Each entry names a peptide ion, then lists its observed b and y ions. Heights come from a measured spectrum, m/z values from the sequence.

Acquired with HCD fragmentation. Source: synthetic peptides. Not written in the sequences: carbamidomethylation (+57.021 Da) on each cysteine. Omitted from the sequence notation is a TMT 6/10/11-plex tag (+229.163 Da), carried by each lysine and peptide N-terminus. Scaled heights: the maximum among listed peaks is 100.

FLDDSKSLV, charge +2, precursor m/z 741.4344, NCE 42
231.170 18 y_2+
377.239 100 b_1+
490.323 30 b_2+
582.837 13 b_6++
605.350 65 b_3+
626.353 16 b_7++
675.460 10 y_4+
682.895 5 b_8++
720.377 73 b_4+
762.492 36 y_5+
807.409 12 b_5+
877.519 18 y_6+
992.546 12 y_7+
1105.630 11 y_8+

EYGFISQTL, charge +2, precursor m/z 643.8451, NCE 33
132.102 7 y_1+
233.150 31 y_2+
359.213 6 b_1+
361.208 1 y_3+
522.276 3 b_2+
579.298 22 b_3+
726.366 100 b_4+
839.450 57 b_5+
926.482 24 b_6+
1054.541 14 b_7+

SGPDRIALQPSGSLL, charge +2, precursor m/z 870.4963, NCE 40
132.102 7 y_1+
245.186 29 y_2+
317.202 34 b_1+
374.224 26 b_2+
463.766 32 b_7++
476.271 5 y_5+
520.309 28 b_8++
573.324 37 y_6+
584.338 100 b_9++
586.303 69 b_4+
632.864 17 b_10++
676.380 33 b_11++
701.383 6 y_7+
704.891 54 b_12++
742.405 18 b_5+
748.407 55 b_13++
804.949 5 b_14++
814.467 7 y_8+
855.489 6 b_6+
926.526 20 b_7+
1039.610 42 b_8+
1154.689 46 y_11+
1167.668 66 b_9+
1366.769 8 y_13+
1408.775 5 b_12+
1423.790 15 y_14+

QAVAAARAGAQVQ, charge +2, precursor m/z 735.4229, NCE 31
147.076 25 y_1+
246.145 24 y_2+
358.229 99 b_1+
374.203 4 y_3+
429.266 64 b_2+
449.277 18 b_7++
484.796 10 b_8++
528.334 61 b_3+
548.825 5 b_10++
599.371 33 b_4+
612.854 100 b_11++
662.388 96 b_12++
670.409 24 b_5+
729.400 8 y_7+
741.446 16 b_6+
800.437 15 y_8+
871.474 25 y_9+
942.512 58 y_10+
1025.605 4 b_9+
1041.580 39 y_11+
1096.642 6 b_10+
1112.617 82 y_12+
1224.701 11 b_11+
1323.769 7 b_12+

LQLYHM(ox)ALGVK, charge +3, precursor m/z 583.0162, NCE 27
343.254 2 b_1+
376.276 31 y_1+
432.265 7 y_6++
442.763 65 b_5++
471.313 4 b_2+
475.344 16 y_2+
500.794 21 y_7++
516.281 90 b_6++
532.366 98 y_3+
551.799 100 b_7++
584.397 12 b_3+
608.341 44 b_8++
636.852 16 b_9++
645.450 36 y_4+
686.386 7 b_10++
716.487 32 y_5+
747.460 26 b_4+
863.522 7 y_6+
884.519 8 b_5+

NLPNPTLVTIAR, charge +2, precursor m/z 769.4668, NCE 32
175.119 18 y_1+
246.156 3 y_2+
344.213 50 b_1+
457.297 70 b_2+
460.288 3 y_4+
559.356 3 y_5+
597.864 3 y_11++
668.393 16 b_4+
866.493 9 b_6+
870.541 18 y_8+
979.577 7 b_7+
984.584 7 y_9+
1078.646 7 b_8+
1081.636 100 y_10+
1179.693 4 b_9+
1194.720 16 y_11+
1363.815 11 b_11+

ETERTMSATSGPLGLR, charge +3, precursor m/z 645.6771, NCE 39
175.119 87 y_1+
278.184 8 y_5++
288.203 5 y_2+
306.695 2 y_6++
345.224 13 y_3+
350.211 1 y_7++
359.213 26 b_1+
373.206 29 b_4++
423.730 6 b_5++
458.309 5 y_4+
460.260 11 b_2+
489.250 4 b_6++
532.766 11 b_7++
545.290 2 y_11++
555.361 16 y_5+
568.284 10 b_8++
589.303 25 b_3+
612.383 30 y_6+
618.808 13 b_9++
662.324 16 b_10++
673.864 21 y_13++
690.835 100 b_11++
699.415 39 y_7+
738.385 4 y_14++
739.361 20 b_12++
788.909 18 y_15++
795.903 22 b_13++
800.462 31 y_8+
824.414 46 b_14++
871.500 20 y_9+
880.956 16 b_15++
958.532 26 y_10+
1089.572 11 y_11+
1190.620 12 y_12+
1380.663 3 b_11+

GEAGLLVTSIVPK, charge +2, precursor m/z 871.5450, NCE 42
287.192 7 b_1+
376.276 20 y_1+
416.234 20 b_2+
473.328 100 y_2+
487.271 12 b_3+
544.293 33 b_4+
572.397 9 y_3+
657.377 52 b_5+
770.461 41 b_6+
772.513 2 y_5+
869.529 17 b_7+
873.561 2 y_6+
970.577 7 b_8+
1057.609 6 b_9+
1170.693 2 b_10+
1269.762 2 b_11+

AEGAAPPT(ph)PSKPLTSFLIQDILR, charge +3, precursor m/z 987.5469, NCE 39
175.119 17 y_1+
288.203 3 y_2+
301.207 13 b_1+
401.287 27 y_3+
430.250 14 b_2+
487.271 12 b_3+
516.314 3 y_4+
558.308 50 b_4+
629.346 100 b_5+
644.373 4 y_5+
726.398 6 b_6+
757.457 4 y_6+
870.541 3 y_7+
887.045 8 y_13++
930.561 2 y_14++
979.088 38 y_15++
1017.609 3 y_8+
1104.641 5 y_9+
1205.689 5 y_10+
1318.773 2 y_11+
1415.826 26 y_12+

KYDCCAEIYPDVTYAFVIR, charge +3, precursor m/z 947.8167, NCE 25
175.119 4 y_1+
288.203 1 y_2+
387.271 1 y_3+
433.263 28 b_3++
513.278 2 b_4++
534.340 2 y_4+
587.428 1 b_1+
590.822 13 y_10++
593.293 6 b_5++
605.377 4 y_5+
628.812 12 b_6++
672.353 13 y_11++
693.333 75 b_7++
749.875 98 b_8++
768.440 4 y_6+
831.407 100 b_9++
865.518 3 b_3+
869.488 9 y_7+
937.447 9 b_11++
968.556 12 y_8+
986.981 3 b_12++
1037.505 2 b_13++
1083.583 7 y_9+
1119.037 1 b_14++
1154.555 3 b_15++
1180.636 88 y_10+
1228.089 2 b_16++
1256.617 2 b_6+
1277.624 1 b_17++
1343.699 35 y_11+
1385.659 4 b_7+
1456.783 7 y_12+
1498.743 5 b_8+
1585.826 2 y_13+
1656.863 1 y_14+
1661.807 4 b_9+

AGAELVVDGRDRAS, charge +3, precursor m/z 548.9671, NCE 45
106.050 4 y_1+
177.087 1 y_2+
301.207 8 b_1+
331.172 59 y_6++
333.188 21 y_3+
358.229 9 b_2+
388.686 7 y_7++
429.266 28 b_3+
438.220 2 y_8++
448.215 9 y_4+
487.754 1 y_9++
544.296 4 y_10++
558.308 100 b_4+
599.343 2 b_10++
656.857 2 b_11++
661.338 4 y_6+
671.393 52 b_5+
672.847 3 y_13++
770.461 13 b_6+
776.365 1 y_7+
875.433 1 y_8+
984.556 5 b_8+

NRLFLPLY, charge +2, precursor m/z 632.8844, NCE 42
182.081 17 y_1+
295.165 30 y_2+
344.213 14 b_1+
380.737 94 b_4++
392.218 18 y_3+
437.279 67 b_5++
485.805 100 b_6++
500.314 19 b_2+
542.347 17 b_7++
613.398 18 b_3+
760.467 59 b_4+
873.551 30 b_5+